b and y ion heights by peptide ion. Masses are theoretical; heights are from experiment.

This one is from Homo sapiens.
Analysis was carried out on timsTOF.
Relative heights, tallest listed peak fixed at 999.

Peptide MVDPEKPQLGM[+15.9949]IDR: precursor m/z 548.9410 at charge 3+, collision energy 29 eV
- (231.116,843) "b2"
- (290.146,780) "y2"
- (346.143,585) "b3"
- (537.292,749) "y9++"
- (601.814,601) "y10++"
- (607.287,320) "y5"
- (650.340,687) "y11++"
- (707.853,843) "y12++"
- (720.371,640) "y6"
- (757.388,492) "y13++"
- (848.429,312) "y7"
- (945.482,999) "y8"
- (1202.620,187) "y10"

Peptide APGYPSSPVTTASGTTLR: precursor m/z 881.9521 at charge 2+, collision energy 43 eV
- (226.119,819) "b3"
- (389.182,930) "b4"
- (486.235,999) "b5"
- (634.352,888) "y6"
- (660.299,819) "b7"
- (705.389,652) "y7"
- (856.420,444) "b9"
- (907.484,444) "y9"
- (957.468,638) "b10"
- (1103.605,333) "y11"
- (1216.584,694) "b13"
- (1374.722,638) "y14"

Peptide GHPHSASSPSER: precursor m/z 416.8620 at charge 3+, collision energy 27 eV
- (292.140,408) "b3"
- (294.138,517) "b6++"
- (304.162,856) "y2"
- (391.194,591) "y3"
- (429.199,999) "b4"
- (488.246,510) "y4"
- (516.231,510) "b5"
- (575.278,625) "y5"
- (587.268,353) "b6"
- (662.310,387) "y6"
- (733.348,469) "y7"
- (820.380,700) "y8"
- (957.438,455) "y9"

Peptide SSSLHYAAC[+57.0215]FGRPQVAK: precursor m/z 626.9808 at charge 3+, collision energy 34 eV
- (262.103,290) "b3"
- (317.218,425) "y3"
- (445.277,297) "y4"
- (512.246,999) "b5"
- (542.330,358) "y5"
- (675.310,223) "b6"
- (684.348,574) "y12++"
- (746.347,587) "b7"
- (752.878,405) "y13++"
- (755.452,385) "y7"
- (781.862,472) "b14++"
- (809.420,290) "y14++"
- (817.384,716) "b8"
- (831.396,554) "b15++"
- (866.915,911) "b16++"
- (896.452,452) "y16++"
- (902.521,175) "y8"
- (977.415,419) "b9"
- (1062.551,574) "y9"
- (1204.625,405) "y11"

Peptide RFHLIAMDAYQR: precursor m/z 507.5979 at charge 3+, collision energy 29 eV
- (277.664,549) "b4++"
- (441.236,999) "b3"
- (466.241,343) "y3"
- (492.758,441) "b8++"
- (537.278,406) "y4"
- (554.320,883) "b4"
- (652.305,245) "y5"
- (667.404,272) "b5"
- (738.441,388) "b6"
- (783.345,317) "y6"
- (854.383,268) "y7"
- (967.467,250) "y8"
- (1055.546,174) "b9"

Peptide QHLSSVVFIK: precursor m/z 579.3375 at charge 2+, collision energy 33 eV
- (260.197,363) "y2"
- (266.125,235) "b2"
- (379.209,343) "b3"
- (407.265,821) "y3"
- (466.241,446) "b4"
- (506.334,421) "y4"
- (553.273,867) "b5"
- (605.402,264) "y5"
- (652.341,644) "b6"
- (692.434,186) "y6"
- (751.410,768) "b7"
- (779.466,999) "y7"
- (892.550,570) "y8"
- (898.478,376) "b8"
- (1011.562,330) "b9"
- (1029.609,41) "y9"

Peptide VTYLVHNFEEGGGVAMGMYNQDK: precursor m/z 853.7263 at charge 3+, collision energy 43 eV
- (477.271,286) "b4"
- (504.241,262) "y4"
- (576.339,296) "b5"
- (607.271,175) "y11++"
- (616.801,335) "b10++"
- (667.305,606) "y5"
- (673.822,597) "b12++"
- (702.333,592) "b13++"
- (713.398,354) "b6"
- (787.386,276) "b15++"
- (798.345,291) "y6"
- (827.441,359) "b7"
- (855.367,999) "y7"
- (986.407,383) "y8"
- (1028.469,199) "b19++"
- (1057.444,708) "y9"
- (1103.552,53) "b9"
- (1156.513,238) "y10"
- (1213.534,209) "y11"
- (1232.595,354) "b10"
- (1403.659,116) "b13"
- (1573.765,97) "b15"

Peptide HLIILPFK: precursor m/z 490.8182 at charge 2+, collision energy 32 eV
- (251.150,464) "b2"
- (364.234,955) "b3"
- (477.318,874) "b4"
- (504.318,205) "y4"
- (590.402,999) "b5"
- (617.402,500) "y5"
- (730.486,553) "y6"
- (843.570,223) "y7"

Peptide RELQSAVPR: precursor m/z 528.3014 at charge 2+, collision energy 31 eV
- (272.172,395) "y2"
- (371.240,143) "y3"
- (529.309,999) "y5"
- (614.326,78) "b5"
- (657.368,404) "y6"
- (685.363,313) "b6"
- (770.452,43) "y7"
- (784.431,139) "b7"
- (899.495,317) "y8"

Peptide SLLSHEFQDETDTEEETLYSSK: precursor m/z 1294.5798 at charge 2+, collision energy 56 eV
- (597.324,999) "y5"
- (667.341,537) "b6"
- (942.468,641) "b8"
- (1057.495,895) "b9"
- (1186.547,388) "y10"

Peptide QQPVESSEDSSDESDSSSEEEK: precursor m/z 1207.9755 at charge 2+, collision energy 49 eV
- (453.246,999) "b4"
- (582.288,475) "b5"
- (621.273,467) "y5"
- (708.305,862) "y6"
- (756.352,451) "b7"
- (795.337,403) "y7"
- (997.396,854) "y9"
- (1174.486,370) "b11"
- (1415.529,524) "y13"

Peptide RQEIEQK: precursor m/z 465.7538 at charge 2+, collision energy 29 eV
- (275.171,216) "y2"
- (285.167,147) "b2"
- (404.214,180) "y3"
- (414.210,211) "b3"
- (517.298,131) "y4"
- (527.294,500) "b4"
- (646.341,214) "y5"
- (656.336,999) "b5"
- (774.399,100) "y6"
- (784.395,323) "b6"

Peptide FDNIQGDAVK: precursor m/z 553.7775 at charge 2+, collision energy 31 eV
- (263.103,259) "b2"
- (317.218,210) "y3"
- (377.146,555) "b3"
- (489.267,641) "y5"
- (490.230,255) "b4"
- (617.325,999) "y6"
- (730.409,185) "y7"
- (844.452,222) "y8"
- (959.479,275) "y9"